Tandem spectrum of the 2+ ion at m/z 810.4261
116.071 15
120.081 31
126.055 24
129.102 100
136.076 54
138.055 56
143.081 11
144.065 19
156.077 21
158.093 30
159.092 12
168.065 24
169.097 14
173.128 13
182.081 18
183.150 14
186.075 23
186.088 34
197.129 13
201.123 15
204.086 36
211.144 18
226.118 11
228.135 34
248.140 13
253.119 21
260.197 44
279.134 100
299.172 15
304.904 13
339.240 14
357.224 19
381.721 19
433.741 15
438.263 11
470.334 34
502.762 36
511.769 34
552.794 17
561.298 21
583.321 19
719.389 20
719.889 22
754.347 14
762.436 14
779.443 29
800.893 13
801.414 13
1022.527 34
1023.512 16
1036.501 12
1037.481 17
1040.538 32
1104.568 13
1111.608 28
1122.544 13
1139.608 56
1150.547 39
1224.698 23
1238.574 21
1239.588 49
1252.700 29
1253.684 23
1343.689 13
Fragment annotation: [(143.081, "b2+"), (754.347, "b9+"), (801.414, "precursor-H2O++"), (1037.481, "b12+"), (1150.547, "b13+")]
Suggested sequence: AAGAASHTSPEGIPIQL
Estimated probability: 85%
PTMs: none | Chemical formula: C70H114N20O24 | Error: +3.8 ppm | Cleavages seen: 4 of 16 | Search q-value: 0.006

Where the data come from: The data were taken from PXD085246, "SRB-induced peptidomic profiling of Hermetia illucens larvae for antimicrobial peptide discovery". The origin of the sample is Hermetia illucens. Conditions of this sample: material: whole larvae; time: fifth-instar larvae, 24 h after challenge; treatment: untreated control; extract: 8 M urea lysate, ultrafiltration filtrate (peptides). Peptides analyzed as is, no protease digest. How were the spectra acquired? On Q Exactive HF-X, using HCD.